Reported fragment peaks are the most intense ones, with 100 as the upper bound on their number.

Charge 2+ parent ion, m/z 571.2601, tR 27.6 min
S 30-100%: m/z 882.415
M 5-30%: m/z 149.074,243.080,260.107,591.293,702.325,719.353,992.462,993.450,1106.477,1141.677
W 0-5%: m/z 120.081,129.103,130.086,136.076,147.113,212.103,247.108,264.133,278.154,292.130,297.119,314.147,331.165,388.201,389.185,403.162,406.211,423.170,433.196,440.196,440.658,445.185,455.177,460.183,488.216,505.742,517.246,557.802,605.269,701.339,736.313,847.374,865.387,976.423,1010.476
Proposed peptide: MQYQGQQMK 99%
Elemental formula: C47H76N14O15S2; Cleavages seen: 7 of 8; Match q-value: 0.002; Source protein: RNA-binding protein 33 (RBM33, Q96EV2); Measured neutral mass: 1140.506 Da; Order not fixed by the main ion series: G5-Q6
Fragment matches:
129.103  y1-H2O
130.086  y1-NH3
136.076  imm(Y)
147.113  y1
243.080  b2-NH3
260.107  b2
264.133  int QY-CO
278.154  y2
292.130  int QY
314.147  int QGQ
388.201  y3-H2O
389.185  y3-NH3
406.211  y3
423.170  b3
433.196  y7-NH3^2+
445.185  int GQQM
505.742  y8^2+
517.246  y4-NH3
591.293  y5
702.325  y6-NH3
719.353  y6
736.313  b6
865.387  y7-NH3
882.415  y7
993.450  y8-NH3
1010.476  y8

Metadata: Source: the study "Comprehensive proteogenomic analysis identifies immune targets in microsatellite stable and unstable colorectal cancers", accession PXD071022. Sample from Homo sapiens. Recorded for this sample: material: primary tumor tissue (colon); clinical group: colorectal adenocarcinoma; extract: HLA class I peptides (W6/32 immunoprecipitation). Data were acquired on peptides that had not been treated with a protease. What were the spectra measured on? Orbitrap Ascend.